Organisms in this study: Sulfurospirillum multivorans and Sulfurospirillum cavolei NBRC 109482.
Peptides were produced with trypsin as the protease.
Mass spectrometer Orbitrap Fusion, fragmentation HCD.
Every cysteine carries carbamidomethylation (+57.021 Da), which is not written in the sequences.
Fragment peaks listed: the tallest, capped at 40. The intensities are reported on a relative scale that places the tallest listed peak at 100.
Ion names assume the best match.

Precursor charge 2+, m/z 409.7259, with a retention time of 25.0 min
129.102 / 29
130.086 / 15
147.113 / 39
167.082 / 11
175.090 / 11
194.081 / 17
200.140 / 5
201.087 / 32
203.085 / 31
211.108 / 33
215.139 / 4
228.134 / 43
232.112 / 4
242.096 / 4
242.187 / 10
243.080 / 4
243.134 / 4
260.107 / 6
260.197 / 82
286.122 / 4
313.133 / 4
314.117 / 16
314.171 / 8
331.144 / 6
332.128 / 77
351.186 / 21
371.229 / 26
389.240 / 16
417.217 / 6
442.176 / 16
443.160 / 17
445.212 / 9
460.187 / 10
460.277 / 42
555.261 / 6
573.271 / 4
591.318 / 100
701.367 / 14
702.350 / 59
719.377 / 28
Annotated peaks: y1 +K at 147.11, y2 +L at 260.20, y3 +E at 389.24, y4 +A at 460.28, y5 +M at 591.32, y6 +Q at 719.38, b2 +VQ at 228.13, y1-H2O at 129.10, y1-NH3 at 130.09, y2-H2O at 242.19, y3-H2O at 371.23, y6-H2O at 701.37, y6-NH3 at 702.35, y6-H2O++ at 351.19, b2-NH3 at 211.11, a2 at 200.14, int. MA-CO at 175.09, int. AE at 201.09, int. MA at 203.09, int. EL-CO at 215.14, int. QM-CO at 232.11, int. EL at 243.13, int. QM at 260.11, int. MAE-H2O at 314.12, int. AEL at 314.17, int. QMA at 331.14, int. MAE at 332.13, int. MAEL at 445.21, int. QMAE at 460.19
Matches:
1) VQMAELK - 99%
Modified residues: none
Monoisotopic mass: 817.4368 Da
Backbone bonds with an ion: 6 of 6
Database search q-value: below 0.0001
From protein: DUF3373 domain-containing protein (SMUL_3260, A0AA86ARK4)
Residues: 33-39
Protein's organism: Sulfurospirillum multivorans
Measured neutral mass: 817.437 Da